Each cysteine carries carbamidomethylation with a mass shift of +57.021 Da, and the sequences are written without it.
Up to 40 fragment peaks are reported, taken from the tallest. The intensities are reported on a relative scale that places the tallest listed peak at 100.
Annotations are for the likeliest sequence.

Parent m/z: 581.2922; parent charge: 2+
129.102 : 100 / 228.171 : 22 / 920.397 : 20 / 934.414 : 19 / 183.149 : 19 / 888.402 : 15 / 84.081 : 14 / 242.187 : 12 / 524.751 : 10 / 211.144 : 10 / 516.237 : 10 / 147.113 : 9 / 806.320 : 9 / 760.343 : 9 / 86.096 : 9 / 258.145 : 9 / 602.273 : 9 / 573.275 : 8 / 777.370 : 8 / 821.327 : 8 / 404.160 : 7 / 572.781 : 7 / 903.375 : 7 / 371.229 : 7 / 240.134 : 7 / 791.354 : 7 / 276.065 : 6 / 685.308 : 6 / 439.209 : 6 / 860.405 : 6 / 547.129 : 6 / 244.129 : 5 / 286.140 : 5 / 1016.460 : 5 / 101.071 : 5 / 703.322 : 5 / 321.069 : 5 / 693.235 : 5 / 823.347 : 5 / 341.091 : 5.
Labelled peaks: nothing assigned
Suggested sequence: none found
Measured neutral mass: 1160.570 Da

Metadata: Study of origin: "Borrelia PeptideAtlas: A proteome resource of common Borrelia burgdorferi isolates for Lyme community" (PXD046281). The sample was taken from Borreliella burgdorferi. Cultured spirochetes; membrane proteins enriched by surface biotinylation, total proteome fractionated by high pH reversed-phase chromatography; tryptic digests analysed by LC-MS/MS (Q Exactive and other instruments). The sample: run type: fraction series; strain: B31-5A4; extract: total proteome, high pH reversed-phase fractionation; fraction: fraction 1.